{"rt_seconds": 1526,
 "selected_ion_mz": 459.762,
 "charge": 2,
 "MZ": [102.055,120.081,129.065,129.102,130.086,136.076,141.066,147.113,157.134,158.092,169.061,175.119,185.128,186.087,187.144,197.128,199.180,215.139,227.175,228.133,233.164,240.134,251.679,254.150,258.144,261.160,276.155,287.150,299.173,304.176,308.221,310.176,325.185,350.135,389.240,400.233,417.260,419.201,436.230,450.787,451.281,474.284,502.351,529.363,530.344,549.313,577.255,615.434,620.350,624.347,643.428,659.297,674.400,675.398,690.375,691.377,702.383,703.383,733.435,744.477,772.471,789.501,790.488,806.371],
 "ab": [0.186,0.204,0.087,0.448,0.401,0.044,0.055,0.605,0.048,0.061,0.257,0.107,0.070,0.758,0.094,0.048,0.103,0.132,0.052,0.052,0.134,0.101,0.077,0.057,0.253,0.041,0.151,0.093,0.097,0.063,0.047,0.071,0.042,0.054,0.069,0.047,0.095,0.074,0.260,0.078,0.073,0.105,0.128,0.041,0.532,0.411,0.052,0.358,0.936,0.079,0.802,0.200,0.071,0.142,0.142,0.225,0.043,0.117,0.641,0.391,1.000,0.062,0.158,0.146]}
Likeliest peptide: GQIAIFNR [0.99]
Modified residues: none
Theoretical neutral mass: 917.5083 Da
Share of listed intensity explained: 30%
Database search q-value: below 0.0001
Source protein: Nudix hydrolase domain-containing protein (Amuc_0467, B2UNT5)
Residues: 294-301
Measured neutral mass: 917.509 Da
Fragment annotation: 120.081 = immonium F | 158.092 = a2 | 169.061 = b2-NH3 | 175.119 = y1 | 186.087 = b2 | 299.173 = b3 | 419.201 = y3-NH3 | 436.230 = y3 | 549.313 = y4 | 620.350 = y5 | 733.435 = y6
Another precursor seems to contribute: FRLILEK, charge 2, m/z 459.79; its peaks: 147.113 = y1 | 276.155 = y2 | 304.176 = b2 | 389.240 = y3 | 417.260 = b3 | 530.344 = b4 | 643.428 = b5 | 772.471 = b6

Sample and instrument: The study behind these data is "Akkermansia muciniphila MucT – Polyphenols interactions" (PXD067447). Species: Akkermansia muciniphila ATCC BAA-835. Recorded for this sample: strain: MucT (ATCC BAA-835); material: cells; medium: basal medium; treatment: vehicle control; time: 21 h. The digesting enzyme was trypsin. The spectra come from Orbitrap Exploris 480, and fragmentation was by HCD.